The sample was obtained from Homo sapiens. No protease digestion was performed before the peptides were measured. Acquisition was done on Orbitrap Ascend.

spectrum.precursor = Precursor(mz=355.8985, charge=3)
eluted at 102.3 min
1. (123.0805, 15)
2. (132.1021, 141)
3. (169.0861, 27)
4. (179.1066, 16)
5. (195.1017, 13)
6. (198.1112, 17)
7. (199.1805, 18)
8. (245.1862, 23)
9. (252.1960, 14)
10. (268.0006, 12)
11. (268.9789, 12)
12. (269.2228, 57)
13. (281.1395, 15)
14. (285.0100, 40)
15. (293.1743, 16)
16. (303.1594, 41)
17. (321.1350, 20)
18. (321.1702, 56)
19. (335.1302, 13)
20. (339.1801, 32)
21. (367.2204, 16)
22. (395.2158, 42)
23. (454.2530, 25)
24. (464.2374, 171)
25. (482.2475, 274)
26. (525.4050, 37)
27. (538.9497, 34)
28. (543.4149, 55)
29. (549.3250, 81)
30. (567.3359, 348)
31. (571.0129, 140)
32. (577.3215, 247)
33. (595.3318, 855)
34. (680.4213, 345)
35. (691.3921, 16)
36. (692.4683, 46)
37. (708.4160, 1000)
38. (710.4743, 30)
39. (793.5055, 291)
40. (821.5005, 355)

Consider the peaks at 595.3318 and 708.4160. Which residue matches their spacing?
Here the gap is 113.0842, a match for leucine or isoleucine (L/I) with its residue mass of 113.0841.

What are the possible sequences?
RTHSLLLLL
Assignment confidence: high, 99%

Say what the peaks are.
132.1021 y1 +L
245.1862 y2 +L
395.2158 b3 +RTH
198.1112 b3++
482.2475 b4 +S
595.3318 b5 +L
708.4160 b6 +L
821.5005 b7 +L
464.2374 b4-H2O
577.3215 b5-H2O
691.3921 b6-NH3
367.2204 a3
454.2530 a4
567.3359 a5
680.4213 a6
793.5055 a7

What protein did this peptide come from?
Ribonuclease 4 (RNASE4, P34096), residues 5 to 13.

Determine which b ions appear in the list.
b3, b4, b5, b6 and b7.

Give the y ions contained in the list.
y1 and y2.

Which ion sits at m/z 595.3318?
m/z 595.3318, ion b5, the first 5 residues (RTHSL), charge 1+.